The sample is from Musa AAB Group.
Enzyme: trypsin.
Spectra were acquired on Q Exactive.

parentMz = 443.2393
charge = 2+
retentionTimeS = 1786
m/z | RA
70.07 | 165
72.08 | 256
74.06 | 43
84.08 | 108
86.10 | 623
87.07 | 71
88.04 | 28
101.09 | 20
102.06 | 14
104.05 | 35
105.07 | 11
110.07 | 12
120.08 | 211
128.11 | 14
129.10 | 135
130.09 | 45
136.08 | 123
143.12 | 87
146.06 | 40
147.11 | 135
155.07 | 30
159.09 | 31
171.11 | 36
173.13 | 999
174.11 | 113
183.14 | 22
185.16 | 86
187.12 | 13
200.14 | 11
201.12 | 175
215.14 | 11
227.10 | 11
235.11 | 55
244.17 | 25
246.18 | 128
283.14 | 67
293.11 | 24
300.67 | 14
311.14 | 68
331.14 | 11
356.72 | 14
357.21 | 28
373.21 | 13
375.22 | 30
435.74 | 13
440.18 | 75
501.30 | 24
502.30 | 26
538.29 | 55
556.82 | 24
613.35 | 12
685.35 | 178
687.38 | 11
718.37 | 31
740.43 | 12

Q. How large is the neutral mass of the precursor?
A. By the relation M = (m/z − 1.00728) × 2, M is 884.464 Da.

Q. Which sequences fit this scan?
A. SIFYEVK
Reliability: 99%
Also possible: none in contention

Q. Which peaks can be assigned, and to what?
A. imm. V 72.08, imm. L/I 86.10, imm. E 102.06, imm. F 120.08, y1-18 129.10, y1-17 130.09, imm. Y 136.08, y1 147.11, a2 173.13, b2 201.12, y2 246.18, internal-FY-28 283.14, internal-YE 293.11, internal-FY 311.14, y3-18 357.21, y3 375.22, internal-FYE 440.18, y4 538.29, y5 685.35

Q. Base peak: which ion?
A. m/z 173.13 is assigned as a2, that is, the first 2 residues (SI), charge 1+, minus CO.